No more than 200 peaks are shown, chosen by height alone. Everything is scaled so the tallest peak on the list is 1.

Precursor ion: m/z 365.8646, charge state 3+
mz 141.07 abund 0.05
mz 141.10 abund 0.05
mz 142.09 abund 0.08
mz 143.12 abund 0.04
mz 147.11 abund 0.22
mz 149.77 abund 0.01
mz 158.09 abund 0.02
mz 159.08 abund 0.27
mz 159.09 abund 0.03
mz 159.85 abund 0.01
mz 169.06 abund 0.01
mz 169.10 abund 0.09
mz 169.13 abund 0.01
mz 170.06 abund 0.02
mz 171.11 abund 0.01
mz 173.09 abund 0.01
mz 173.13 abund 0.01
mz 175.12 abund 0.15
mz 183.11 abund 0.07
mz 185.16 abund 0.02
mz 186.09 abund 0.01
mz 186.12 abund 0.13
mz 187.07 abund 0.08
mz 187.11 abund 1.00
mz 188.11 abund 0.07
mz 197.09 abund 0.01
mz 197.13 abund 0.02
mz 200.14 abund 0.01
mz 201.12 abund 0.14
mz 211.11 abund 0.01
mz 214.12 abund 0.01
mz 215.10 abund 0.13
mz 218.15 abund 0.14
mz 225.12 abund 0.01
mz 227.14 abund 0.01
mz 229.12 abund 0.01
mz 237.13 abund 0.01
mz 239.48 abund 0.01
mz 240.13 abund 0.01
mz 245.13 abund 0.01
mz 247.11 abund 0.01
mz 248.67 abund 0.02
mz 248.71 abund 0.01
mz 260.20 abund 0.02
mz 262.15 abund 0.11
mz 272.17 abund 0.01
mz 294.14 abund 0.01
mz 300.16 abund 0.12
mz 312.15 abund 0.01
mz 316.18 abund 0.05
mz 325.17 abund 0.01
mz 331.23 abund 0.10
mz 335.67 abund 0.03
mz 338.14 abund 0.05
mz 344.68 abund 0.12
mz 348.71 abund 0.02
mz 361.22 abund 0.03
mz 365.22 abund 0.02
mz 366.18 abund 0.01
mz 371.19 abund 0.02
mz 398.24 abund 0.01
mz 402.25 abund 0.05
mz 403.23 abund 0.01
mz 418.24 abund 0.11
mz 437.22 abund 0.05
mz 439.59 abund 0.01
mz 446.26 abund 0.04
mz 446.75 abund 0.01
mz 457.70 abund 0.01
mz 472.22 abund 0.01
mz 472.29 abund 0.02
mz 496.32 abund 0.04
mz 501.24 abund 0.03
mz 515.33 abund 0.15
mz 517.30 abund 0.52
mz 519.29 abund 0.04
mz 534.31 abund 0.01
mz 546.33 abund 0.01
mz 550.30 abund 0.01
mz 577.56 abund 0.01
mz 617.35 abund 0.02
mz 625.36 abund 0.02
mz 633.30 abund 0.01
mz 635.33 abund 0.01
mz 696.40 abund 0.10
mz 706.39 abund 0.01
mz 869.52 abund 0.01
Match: DANVAEHVLK
Match confidence: 99%
Runners-up: n/a
Mods: none | Monoisotopic mass: 1094.5720 Da | Precursor error: -0.0 ppm | Explained intensity: 17% | Bonds covered: 7 of 9 | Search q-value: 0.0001 | Protein match: DNA replication licensing factor MCM3 (mcm-3, Q9XVR7) | Taxon: Caenorhabditis elegans
Identified fragments: y1 147.11 | a2 159.08 | b2-H2O 169.06 | b2 187.07 | y4 2+ 248.67 | y2 260.20 | y6 2+ 348.71 | y7 2+ 398.24 | y8-H2O 2+ 446.26 | y8-NH3 2+ 446.75 | y4 496.32 | y5 625.36 | y6 696.40

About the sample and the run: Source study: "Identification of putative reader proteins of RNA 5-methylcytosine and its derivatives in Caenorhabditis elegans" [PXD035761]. The sample comes from Caenorhabditis elegans. Sample conditions: material: whole worm lysate, RNA bait pulldown; time: gravid adult; medium: NGM plates with E. coli HB101. Digestion was done with trypsin. Spectrometer: Q Exactive. Fragments with a clear isotope pattern were recalculated as singly charged ions.